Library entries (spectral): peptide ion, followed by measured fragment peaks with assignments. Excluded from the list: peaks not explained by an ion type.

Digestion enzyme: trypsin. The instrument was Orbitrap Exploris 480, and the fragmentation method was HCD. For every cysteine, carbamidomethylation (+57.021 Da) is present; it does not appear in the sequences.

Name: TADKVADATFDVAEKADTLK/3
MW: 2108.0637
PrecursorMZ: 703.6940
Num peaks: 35
120.0806 36 imm. F
129.1021 100 y1-H2O
130.0862 15 y1-NH3
145.0969 23 a2
147.1126 40 y1
173.0919 16 b2
242.1865 17 y2-H2O
260.1966 15 y2
288.1185 9 b3
315.1655 15 ADK internal
361.2446 13 y3
414.2345 11 ADKV internal
416.2134 9 b4
487.7809 15 y9(2+)
515.2847 17 b5
547.3117 11 y5
568.2668 13 b11(2+)
586.3207 11 b6
646.3334 9 y18(3+)
698.0210 11 p-NH3(3+)
701.3488 9 b7
762.3818 10 y14(2+)
772.3843 12 b8
797.9008 32 y15(2+)
804.4449 20 y7
847.4378 25 y16(2+)
855.4189 10 b9-H2O
873.4300 13 b9
875.4796 46 y8
911.4800 10 y17(2+)
968.9919 10 y18(2+)
974.5499 13 y9
1089.5773 23 y10
1135.5283 24 b11
1236.6436 9 y11
Estimated confidence: confident, 99%

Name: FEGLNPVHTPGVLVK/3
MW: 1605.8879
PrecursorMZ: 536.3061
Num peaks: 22
102.0548 7 imm. E
110.0719 6 imm. H
120.0806 100 imm. F
129.1021 37 y1-H2O
130.0859 9 y1-NH3
147.1125 25 y1
246.1809 8 y2
249.1230 44 a2
277.1184 18 b2
285.1551 4 GLN internal
334.1391 5 b3
425.7614 5 y8(2+)
514.8178 4 y10-H2O(2+)
523.8217 13 y10(2+)
572.3276 6 y11-NH3(2+)
612.4068 14 y6
657.3820 5 y13-NH3(2+)
665.8936 31 y13(2+)
713.4620 8 y7
721.4189 7 y14-H2O(2+)
850.5170 11 y8
1046.6399 11 y10
Estimated confidence: probable, 90%